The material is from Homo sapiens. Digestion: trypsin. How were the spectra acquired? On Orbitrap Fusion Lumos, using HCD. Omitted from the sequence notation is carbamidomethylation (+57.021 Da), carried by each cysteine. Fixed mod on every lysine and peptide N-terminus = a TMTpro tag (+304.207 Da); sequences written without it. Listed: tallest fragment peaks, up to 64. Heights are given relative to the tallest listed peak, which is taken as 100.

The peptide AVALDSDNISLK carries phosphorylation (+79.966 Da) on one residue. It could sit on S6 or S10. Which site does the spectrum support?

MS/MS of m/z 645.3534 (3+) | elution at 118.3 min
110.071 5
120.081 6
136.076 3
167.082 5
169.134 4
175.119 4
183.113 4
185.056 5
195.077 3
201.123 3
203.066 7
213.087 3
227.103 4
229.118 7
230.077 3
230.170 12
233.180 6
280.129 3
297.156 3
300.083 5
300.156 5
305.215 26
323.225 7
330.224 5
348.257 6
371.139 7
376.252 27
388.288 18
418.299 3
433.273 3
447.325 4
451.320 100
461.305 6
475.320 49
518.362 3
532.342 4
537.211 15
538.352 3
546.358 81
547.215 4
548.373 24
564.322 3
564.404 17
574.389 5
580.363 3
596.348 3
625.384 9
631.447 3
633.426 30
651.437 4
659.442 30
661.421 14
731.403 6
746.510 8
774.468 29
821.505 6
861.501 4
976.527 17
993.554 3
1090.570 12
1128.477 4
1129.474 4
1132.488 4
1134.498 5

Compatible with y_3 at 731.403, b_7 at 976.527 and b_8 at 1090.570: S10. Not compatible: S6. Modification site S10, peptide AVALDSDNIS(+79.97)LK.

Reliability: confident, 99%
Annotated peaks:
| m/z | ion |
|---|---|
| 185.056 | int. DS-H2O |
| 201.123 | int. LD-CO |
| 203.066 | int. DS |
| 229.118 | int. LD |
| 230.077 | int. DN |
| 300.156 | int. ALD |
| 305.215 | tag ion |
| 348.257 | a_1 |
| 376.252 | b_1 |
| 447.325 | a_2 |
| 451.320 | y_1 |
| 475.320 | b_2 |
| 518.362 | a_3 |
| 546.358 | b_3 |
| 564.404 | y_2 |
| 631.447 | a_4 |
| 633.426 | y_3-H3PO4 |
| 659.442 | b_4 |
| 731.403 | y_3 |
| 746.510 | y_4-H3PO4 |
| 774.468 | b_5 |
| 861.501 | b_6 |
| 976.527 | b_7 |
| 1090.570 | b_8 |